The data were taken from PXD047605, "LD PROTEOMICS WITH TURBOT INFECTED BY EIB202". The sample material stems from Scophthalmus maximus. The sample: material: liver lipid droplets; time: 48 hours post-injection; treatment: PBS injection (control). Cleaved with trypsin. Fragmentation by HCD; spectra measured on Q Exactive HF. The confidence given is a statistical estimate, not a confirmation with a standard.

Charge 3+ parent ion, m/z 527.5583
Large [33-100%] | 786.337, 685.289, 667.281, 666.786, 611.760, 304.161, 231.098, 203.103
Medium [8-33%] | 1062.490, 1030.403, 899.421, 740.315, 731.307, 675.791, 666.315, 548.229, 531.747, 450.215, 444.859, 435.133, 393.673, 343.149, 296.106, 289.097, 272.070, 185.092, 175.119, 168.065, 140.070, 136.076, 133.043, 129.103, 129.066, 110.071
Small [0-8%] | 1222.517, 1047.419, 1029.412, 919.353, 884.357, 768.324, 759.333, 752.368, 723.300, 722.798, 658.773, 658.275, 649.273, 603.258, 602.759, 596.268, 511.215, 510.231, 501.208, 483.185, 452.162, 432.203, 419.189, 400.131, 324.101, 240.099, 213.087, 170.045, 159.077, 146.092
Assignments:
175.119 y1 +R
304.161 y2 +E
419.189 y3 +D
548.229 y4 +E
685.289 y5 +H
343.149 y5++
786.337 y6 +T
393.673 y6++
899.421 y7 +L
450.215 y7++
1062.490 y8 +Y
531.747 y8++
1222.517 y9 +C(+57.02)
611.760 y9++
675.791 y10++ +Q
740.315 y11++ +E
231.098 b2 +TE
667.281 y5-H2O
768.324 y6-H2O
602.759 y9-H2O++
666.786 y10-H2O++
731.307 y11-H2O++
213.087 b2-H2O
203.103 a2
289.097 int. QC(+57.02)
296.106 int. C(+57.02)Y-CO
324.101 int. C(+57.02)Y
452.162 int. QC(+57.02)Y
483.185 int. THED
110.071 imm H
133.043 imm C(cam)
136.076 imm Y
603.258 y9-H2O++ isotope
Proposed sequence: TEQC(+57.02)YLTHEDER - confident
Matched intensity: 77%; Bond coverage: 11 of 11; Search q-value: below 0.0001; Measured neutral mass: 1579.653 Da